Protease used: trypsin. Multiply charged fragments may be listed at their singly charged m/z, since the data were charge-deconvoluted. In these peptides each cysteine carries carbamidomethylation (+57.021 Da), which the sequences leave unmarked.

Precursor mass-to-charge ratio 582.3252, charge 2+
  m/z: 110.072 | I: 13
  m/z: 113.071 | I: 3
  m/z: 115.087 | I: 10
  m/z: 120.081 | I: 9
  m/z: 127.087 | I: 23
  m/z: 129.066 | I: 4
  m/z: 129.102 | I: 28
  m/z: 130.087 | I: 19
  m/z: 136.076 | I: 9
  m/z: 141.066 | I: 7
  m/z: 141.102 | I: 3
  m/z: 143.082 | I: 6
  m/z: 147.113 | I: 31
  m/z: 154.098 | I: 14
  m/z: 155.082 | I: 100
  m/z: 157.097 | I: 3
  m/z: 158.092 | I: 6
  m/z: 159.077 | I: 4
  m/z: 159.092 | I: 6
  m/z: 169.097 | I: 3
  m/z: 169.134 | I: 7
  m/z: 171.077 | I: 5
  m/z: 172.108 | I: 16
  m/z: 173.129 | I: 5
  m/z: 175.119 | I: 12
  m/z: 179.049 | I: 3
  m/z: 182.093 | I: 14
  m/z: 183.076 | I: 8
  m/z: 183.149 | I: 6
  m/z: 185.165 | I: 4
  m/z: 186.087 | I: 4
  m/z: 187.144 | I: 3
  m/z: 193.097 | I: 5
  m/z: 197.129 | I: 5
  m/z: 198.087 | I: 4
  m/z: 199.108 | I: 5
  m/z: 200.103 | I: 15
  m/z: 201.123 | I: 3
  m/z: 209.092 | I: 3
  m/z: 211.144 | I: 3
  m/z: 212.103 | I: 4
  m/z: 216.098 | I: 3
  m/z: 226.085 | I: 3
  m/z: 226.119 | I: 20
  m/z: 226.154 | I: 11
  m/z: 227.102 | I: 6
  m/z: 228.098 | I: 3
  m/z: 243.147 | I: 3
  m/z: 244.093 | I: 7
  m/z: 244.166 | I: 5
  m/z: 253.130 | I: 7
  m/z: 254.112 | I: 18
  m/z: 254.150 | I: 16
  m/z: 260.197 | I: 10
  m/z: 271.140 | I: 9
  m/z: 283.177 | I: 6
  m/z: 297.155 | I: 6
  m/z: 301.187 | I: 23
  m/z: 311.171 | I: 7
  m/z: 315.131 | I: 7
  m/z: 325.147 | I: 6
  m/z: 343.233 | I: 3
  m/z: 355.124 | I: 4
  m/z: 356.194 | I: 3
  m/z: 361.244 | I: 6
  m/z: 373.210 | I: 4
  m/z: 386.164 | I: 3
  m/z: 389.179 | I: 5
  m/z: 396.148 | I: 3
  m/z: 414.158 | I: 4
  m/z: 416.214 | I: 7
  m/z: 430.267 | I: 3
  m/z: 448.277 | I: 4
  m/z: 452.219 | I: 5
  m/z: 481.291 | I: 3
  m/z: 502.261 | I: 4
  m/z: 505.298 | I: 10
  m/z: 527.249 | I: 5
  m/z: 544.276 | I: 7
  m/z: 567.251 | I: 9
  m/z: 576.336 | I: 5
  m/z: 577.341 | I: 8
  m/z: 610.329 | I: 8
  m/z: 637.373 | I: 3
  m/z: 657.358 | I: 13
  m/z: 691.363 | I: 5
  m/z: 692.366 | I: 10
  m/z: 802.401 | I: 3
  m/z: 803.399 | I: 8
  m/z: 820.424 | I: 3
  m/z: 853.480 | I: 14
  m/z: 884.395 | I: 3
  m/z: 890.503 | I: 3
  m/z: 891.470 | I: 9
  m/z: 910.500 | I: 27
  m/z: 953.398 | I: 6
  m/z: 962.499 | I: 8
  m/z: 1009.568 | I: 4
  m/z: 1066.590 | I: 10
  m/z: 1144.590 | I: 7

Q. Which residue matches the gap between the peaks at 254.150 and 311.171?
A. The spacing of 57.021 matches glycine (G), whose residue mass is 57.021.

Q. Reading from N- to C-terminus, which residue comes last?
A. Lysine [K].

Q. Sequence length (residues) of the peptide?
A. 12 residues long.

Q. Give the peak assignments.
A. 127.087 a2, 129.102 y1-H2O, 130.087 y1-NH3, 147.113 y1, 155.082 b2, 226.154 a3, 244.166 y2, 254.150 b3, 283.177 y3-H2O, 301.187 y3, 311.171 b4, 416.214 y4, 527.249 y5-NH3, 544.276 y5, 657.358 y6, 853.480 y8, 910.500 y9, 1009.568 y10, 1066.590 y11

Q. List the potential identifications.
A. PGVGPVLQDGPK (firm, 99%)